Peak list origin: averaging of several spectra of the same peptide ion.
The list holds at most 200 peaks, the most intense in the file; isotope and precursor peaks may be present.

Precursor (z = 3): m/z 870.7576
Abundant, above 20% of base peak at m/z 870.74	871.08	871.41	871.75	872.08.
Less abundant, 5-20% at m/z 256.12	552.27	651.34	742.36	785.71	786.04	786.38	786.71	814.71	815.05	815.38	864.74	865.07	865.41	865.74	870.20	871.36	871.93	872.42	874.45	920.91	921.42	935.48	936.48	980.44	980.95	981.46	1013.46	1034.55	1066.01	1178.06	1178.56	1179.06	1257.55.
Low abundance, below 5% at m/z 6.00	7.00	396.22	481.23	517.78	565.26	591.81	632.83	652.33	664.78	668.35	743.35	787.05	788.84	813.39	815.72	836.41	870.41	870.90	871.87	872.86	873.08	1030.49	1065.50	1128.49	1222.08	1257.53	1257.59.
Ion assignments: 742.36 = y6; 813.39 = y7; 1013.46 = y9; 1128.49 = y10; 1257.55 = y11; 664.78 = y12++; 788.84 = y14++; 980.44 = y18++; 1065.50 = y20++; 1178.06 = y23++; 785.71 = y23+++; 814.71 = y24+++; 256.12 = b3; 481.23 = b6; 552.27 = b7; 651.34 = b8; 836.41 = b10; 935.48 = b11; 1034.55 = b12; 864.74 = precursor-H2O+++; 870.74 = precursor+++; 396.22 = int PGAAV; 652.33 = b8 isotope; 743.35 = y6 isotope; 786.04 = y23+++ isotope; 786.38 = y23+++ 2nd isotope; 786.71 = y23+++ 3rd isotope; 815.05 = y24+++ isotope; 815.38 = y24+++ 2nd isotope; 815.72 = y24+++ 3rd isotope; 865.07 = precursor-H2O+++ isotope; 865.41 = precursor-H2O+++ 2nd isotope; 865.74 = precursor-H2O+++ 3rd isotope; 871.08 = precursor+++ isotope; 871.41 = precursor+++ 2nd isotope; 871.75 = precursor+++ 3rd isotope; 936.48 = b11 isotope; 980.95 = y18++ isotope; 981.46 = y18++ 2nd isotope; 1066.01 = y20++ isotope; 1178.56 = y23++ isotope; 1179.06 = y23++ 2nd isotope
Sequence: PASPGAAVGQVVFTAEDAEAWHSQGK, probability 99%
Mods: none
Formula: C115H172N32O38
Calculated mass: 2609.2510 Da
Explained intensity: 82%
Source protein: Pyruvate, phosphate dikinase 1, chloroplastic (PPDK1, P11155)
Organism: Zea mays
Residues the ladder does not order: P1-A2, P4-A6, G9-Q10, F13-T14, A18-E19, W21-K26

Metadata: Organism: Zea mays. Precursor fragmentation: CID.